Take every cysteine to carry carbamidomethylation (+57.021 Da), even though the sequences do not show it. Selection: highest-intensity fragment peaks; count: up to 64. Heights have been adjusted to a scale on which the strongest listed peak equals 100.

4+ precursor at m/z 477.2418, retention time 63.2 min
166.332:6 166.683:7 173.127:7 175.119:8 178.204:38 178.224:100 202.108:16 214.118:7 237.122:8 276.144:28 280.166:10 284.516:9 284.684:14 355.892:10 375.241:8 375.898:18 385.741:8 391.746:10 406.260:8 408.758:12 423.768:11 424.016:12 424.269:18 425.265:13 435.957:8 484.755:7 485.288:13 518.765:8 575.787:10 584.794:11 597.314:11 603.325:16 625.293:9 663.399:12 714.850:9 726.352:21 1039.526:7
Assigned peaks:
- 175.119: y1
- 237.122: a2
- 425.265: y3
- 484.755: y7++
- 575.787: y9-H2O++
- 584.794: y9++
- 597.314: y5
- 625.293: b5
- 726.352: y6
- 1039.526: y8
Potential peptides:
#1 YTVNFLEAK[GG]EGDLHR	99%
Formula: C84H128N24O27; Calculated monoisotopic mass: 1904.9381 Da; Bonds covered: 8 of 14; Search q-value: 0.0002; Species: Homo sapiens; Measured neutral mass: 1904.938 Da; Residues whose order the peaks leave open: Y1-F5, G11-D12, L13-H14

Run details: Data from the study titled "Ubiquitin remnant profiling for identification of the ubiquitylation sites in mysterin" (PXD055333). The sample comes from Homo sapiens. The proteins underwent trypsin digestion. Note that the data were acquired on Orbitrap Fusion Lumos with HCD fragmentation.